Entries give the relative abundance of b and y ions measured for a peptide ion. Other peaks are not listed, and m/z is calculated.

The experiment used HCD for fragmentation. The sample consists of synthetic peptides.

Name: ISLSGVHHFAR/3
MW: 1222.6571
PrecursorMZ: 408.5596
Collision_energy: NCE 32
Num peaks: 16
175.119 29 y1
201.123 47 b2
246.156 23 y2
265.645 15 y4^2+
334.175 67 y5^2+
383.709 6 y6^2+
393.224 42 y3
412.220 23 y7^2+
455.736 83 y8^2+
512.278 27 y9^2+
530.283 100 y4
555.794 36 y10^2+
667.342 78 y5
766.411 7 y6
823.432 26 y7
910.464 61 y8

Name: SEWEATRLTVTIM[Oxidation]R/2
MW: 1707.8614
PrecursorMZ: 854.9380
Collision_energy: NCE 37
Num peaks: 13
175.119 100 y1
217.082 29 b2
403.161 25 b3
532.204 20 b4
537.764 6 b9^2+
589.340 4 y10^2+
603.241 12 b5
860.390 15 b7
973.474 6 b8
1074.521 13 b9
1173.590 14 b10
1274.638 25 b11
1387.722 14 b12

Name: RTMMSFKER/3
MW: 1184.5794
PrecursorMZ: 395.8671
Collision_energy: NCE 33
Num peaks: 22
175.119 53 y1
195.102 1 b3^2+
216.632 5 y3^2+
258.156 24 b2
290.166 13 y4^2+
304.162 49 y2
333.682 7 y5^2+
389.197 100 b3
399.202 2 y6^2+
432.257 85 y3
464.723 1 y7^2+
506.241 1 b8^2+
515.246 2 y8^2+
520.237 35 b4
579.325 32 y4
607.269 30 b5
666.357 46 y5
754.337 3 b6
797.397 6 y6
882.432 1 b7
928.438 1 y7
1029.486 1 y8

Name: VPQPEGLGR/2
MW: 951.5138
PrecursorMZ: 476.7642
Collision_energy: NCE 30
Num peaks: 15
175.119 1 y1
197.128 7 b2
232.140 4 y2
314.674 6 y6^2+
325.187 5 b3
345.224 1 y3
378.704 1 y7^2+
402.246 7 y4
422.240 1 b4
427.230 41 y8^2+
531.289 4 y5
551.282 1 b5
628.341 100 y6
756.400 15 y7
853.453 6 y8

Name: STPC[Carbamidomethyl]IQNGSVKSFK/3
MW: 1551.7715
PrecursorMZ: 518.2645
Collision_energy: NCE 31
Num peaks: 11
147.113 47 y1
189.087 37 b2
294.181 12 y2
381.213 16 y3
554.311 20 y10^2+
634.327 34 y11^2+
682.853 100 y12^2+
752.430 11 y7
866.473 19 y8
994.532 6 y9
1107.616 11 y10

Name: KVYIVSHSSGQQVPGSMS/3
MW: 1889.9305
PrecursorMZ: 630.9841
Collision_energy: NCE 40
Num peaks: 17
106.050 49 y1
228.171 29 b2
237.090 32 y2
391.234 14 b3
414.242 6 b7^2+
478.197 100 y5
504.318 12 b4
529.785 15 b10^2+
593.814 41 b11^2+
601.267 23 y12^2+
603.386 9 b5
657.844 34 b12^2+
690.419 10 b6
827.477 12 b7
914.509 10 b8
1058.563 18 b10
1186.621 35 b11

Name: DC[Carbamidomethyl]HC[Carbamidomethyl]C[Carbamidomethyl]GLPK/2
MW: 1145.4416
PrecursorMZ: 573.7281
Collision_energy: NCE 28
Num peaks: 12
147.113 20 y1
244.166 100 y2
276.065 9 b2
413.124 13 b3
414.271 4 y4
436.199 61 y7^2+
516.215 61 y8^2+
574.302 40 y5
734.332 25 y6
790.207 10 b6
871.391 19 y7
903.291 69 b7

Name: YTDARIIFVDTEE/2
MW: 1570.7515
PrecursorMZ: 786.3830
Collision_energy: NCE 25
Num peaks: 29
148.060 23 y1
265.118 11 b2
277.103 42 y2
378.151 26 y3
380.145 4 b3
417.229 1 b7^2+
451.182 1 b4
490.764 12 b8^2+
493.178 38 y4
540.298 11 b9^2+
592.246 23 y5
597.811 25 b10^2+
607.283 8 b5
648.335 33 b11^2+
654.328 2 y11^2+
712.856 7 b12^2+
720.367 16 b6
739.314 21 y6
833.452 90 b7
852.399 3 y7
980.520 59 b8
1079.588 100 b9
1121.584 2 y9
1192.621 2 y10
1194.615 43 b10
1295.663 29 b11
1307.648 7 y11
1408.695 1 y12
1424.706 11 b12

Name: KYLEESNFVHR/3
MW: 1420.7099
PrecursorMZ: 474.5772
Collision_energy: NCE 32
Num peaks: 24
156.593 10 y2^2+
175.119 73 y1
206.127 7 y3^2+
279.661 11 y4^2+
292.166 5 b2
312.178 100 y2
380.198 5 y6^2+
405.250 12 b3
411.246 99 y3
444.720 3 y7^2+
509.241 4 y8^2+
534.292 19 b4
558.315 54 y4
565.783 6 y9^2+
647.315 5 y10^2+
663.335 15 b5
672.358 27 y5
750.367 10 b6
759.390 29 y6
864.410 23 b7
888.432 25 y7
1011.478 6 b8
1017.475 26 y8
1130.559 3 y9

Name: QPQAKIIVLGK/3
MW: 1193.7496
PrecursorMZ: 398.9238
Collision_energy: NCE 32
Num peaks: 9
147.113 92 y1
204.134 100 y2
317.218 79 y3
416.287 52 y4
425.214 19 b4
529.371 29 y5
553.309 31 b5
642.455 6 y6
666.393 13 b6

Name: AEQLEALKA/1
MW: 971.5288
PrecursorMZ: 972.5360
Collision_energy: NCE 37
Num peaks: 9
201.087 61 b2
218.150 25 y2
329.146 100 b3
331.234 5 y3
402.271 7 y4
442.230 26 b4
531.314 4 y5
571.272 15 b5
642.309 9 b6

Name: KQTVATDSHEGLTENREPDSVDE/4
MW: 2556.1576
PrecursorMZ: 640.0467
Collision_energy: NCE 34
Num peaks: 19
148.060 100 y1
257.161 7 b2
263.087 75 y2
358.208 2 b3
484.743 10 b9^2+
549.265 17 b10^2+
577.775 14 b11^2+
632.973 5 b17^3+
634.318 8 b12^2+
665.324 5 b18^3+
684.841 3 b13^2+
703.666 18 b19^3+
732.677 29 b20^3+
744.389 7 b7
749.363 5 b14^2+
806.384 5 b15^2+
831.421 7 b8
1054.996 3 b19^2+
1098.512 7 b20^2+